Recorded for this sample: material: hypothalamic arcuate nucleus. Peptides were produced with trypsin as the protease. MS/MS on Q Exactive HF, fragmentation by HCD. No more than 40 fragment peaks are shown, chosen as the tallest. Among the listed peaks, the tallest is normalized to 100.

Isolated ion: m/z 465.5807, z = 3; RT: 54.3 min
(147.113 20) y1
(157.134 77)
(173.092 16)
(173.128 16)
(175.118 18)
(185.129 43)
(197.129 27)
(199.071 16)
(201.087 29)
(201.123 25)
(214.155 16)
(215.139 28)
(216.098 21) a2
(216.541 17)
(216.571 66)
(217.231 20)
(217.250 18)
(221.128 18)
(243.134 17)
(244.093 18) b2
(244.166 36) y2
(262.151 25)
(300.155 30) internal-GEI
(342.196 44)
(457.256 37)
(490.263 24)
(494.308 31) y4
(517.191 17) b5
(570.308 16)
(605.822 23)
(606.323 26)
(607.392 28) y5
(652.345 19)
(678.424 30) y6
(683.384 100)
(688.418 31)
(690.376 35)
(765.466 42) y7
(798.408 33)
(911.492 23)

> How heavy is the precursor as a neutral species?
The neutral mass is 1393.720 Da, from (m/z − 1.00728) × 3.

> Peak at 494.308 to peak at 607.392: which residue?
A gap of 113.084 fits leucine or isoleucine (L/I), residue mass 113.084.

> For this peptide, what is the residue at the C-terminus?
Lysine (K)

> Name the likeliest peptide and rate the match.
- NESGEISAIIHPK, very strong

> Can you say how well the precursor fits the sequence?
The m/z calculates to 465.5807, so the error is +0.1 ppm.

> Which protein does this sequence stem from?
Aspartoacylase (ASPA, P46446), residues 234 to 246.

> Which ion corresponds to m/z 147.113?
Ion: y1. m/z: 147.113. Corresponds to the last residue (K), charge 1+.

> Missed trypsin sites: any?
Missed sites: 0.